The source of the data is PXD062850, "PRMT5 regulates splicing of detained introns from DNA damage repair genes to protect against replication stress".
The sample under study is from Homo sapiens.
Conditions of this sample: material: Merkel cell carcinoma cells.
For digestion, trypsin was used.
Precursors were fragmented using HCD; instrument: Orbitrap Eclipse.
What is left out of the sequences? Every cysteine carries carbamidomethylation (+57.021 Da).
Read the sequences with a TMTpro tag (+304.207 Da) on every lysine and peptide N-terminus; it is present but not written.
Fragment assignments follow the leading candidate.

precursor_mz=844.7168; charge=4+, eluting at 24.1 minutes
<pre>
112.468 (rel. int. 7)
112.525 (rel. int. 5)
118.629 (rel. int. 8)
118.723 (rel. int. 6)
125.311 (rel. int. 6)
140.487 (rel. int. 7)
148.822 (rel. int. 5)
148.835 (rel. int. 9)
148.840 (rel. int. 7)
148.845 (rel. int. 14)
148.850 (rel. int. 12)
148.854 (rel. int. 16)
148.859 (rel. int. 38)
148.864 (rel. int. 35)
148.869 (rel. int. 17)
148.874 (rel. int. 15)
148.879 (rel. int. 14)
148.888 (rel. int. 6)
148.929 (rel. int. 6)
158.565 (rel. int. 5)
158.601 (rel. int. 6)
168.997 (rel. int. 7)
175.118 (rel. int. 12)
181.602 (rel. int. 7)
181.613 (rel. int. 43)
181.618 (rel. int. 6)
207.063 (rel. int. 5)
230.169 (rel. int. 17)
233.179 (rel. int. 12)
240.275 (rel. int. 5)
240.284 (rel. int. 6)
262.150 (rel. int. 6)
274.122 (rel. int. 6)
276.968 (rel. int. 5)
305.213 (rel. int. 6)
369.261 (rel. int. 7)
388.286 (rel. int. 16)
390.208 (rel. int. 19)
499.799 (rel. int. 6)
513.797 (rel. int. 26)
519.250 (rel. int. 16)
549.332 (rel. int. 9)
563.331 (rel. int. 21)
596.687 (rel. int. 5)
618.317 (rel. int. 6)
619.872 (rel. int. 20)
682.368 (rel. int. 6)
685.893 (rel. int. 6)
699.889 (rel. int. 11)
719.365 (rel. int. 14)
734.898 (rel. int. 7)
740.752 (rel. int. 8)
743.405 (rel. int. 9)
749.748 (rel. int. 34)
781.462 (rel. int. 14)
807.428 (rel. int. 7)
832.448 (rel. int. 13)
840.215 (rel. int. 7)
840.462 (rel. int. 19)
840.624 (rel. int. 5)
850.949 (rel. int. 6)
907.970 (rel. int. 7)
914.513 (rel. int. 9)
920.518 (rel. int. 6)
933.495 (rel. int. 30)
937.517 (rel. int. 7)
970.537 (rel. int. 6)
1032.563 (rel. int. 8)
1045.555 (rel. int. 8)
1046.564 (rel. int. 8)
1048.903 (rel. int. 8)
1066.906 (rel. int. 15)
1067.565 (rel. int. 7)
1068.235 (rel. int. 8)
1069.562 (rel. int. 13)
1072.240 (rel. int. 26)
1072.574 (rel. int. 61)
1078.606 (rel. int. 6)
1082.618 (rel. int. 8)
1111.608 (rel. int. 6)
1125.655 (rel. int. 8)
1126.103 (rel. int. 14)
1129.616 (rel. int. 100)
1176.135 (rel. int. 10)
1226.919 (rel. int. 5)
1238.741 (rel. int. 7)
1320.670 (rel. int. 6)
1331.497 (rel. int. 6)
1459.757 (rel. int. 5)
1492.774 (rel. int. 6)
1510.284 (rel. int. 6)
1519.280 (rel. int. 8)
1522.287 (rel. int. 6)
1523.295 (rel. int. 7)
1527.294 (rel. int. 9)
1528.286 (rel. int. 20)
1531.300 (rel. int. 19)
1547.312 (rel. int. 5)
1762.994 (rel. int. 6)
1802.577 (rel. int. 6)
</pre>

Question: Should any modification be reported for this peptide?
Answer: No modifications to list.

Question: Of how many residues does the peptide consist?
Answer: Length: 21 residues.

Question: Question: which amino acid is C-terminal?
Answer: R (arginine).

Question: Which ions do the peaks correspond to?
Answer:
* 175.118 = y1 +R
* 262.150 = y2 +S
* 390.208 = y3 +Q
* 519.250 = y4 +E
* 618.317 = y5 +V
* 719.365 = y6 +T
* 832.448 = y7 +L
* 933.495 = y8 +T
* 1032.563 = y9 +V
* 1129.616 = y10 +P
* 781.462 = y11^2 +K
* 1762.994 = y13 +SN
* 1069.562 = y16^2 +CSQ
* 1126.103 = y17^2 +L
* 369.261 = b1^2 +K
* 513.797 = b3^2 +CE
* 1125.655 = b4 +V
* 563.331 = b4^2
* 1238.741 = b5 +L
* 619.872 = b5^2
* 699.889 = b6^2 +C
* 743.405 = b7^2 +S
* 807.428 = b8^2 +Q
* 850.949 = b9^2 +S
* 907.970 = b10^2 +N
* 749.748 = b11^3 +K
* 1111.608 = y10-H2O
* 937.517 = y14-NH3^2
* 840.215 = p-H2O^4
* 840.462 = p-NH3^4
* 305.213 = intact tag

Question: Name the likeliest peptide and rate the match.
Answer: KCEVLCSQSNKPVTLTVEQSR (confident, 99%)

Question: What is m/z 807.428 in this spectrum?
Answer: The m/z 807.428 peak is b8^2, meaning the first 8 residues (KCEVLCSQ), charge 2+.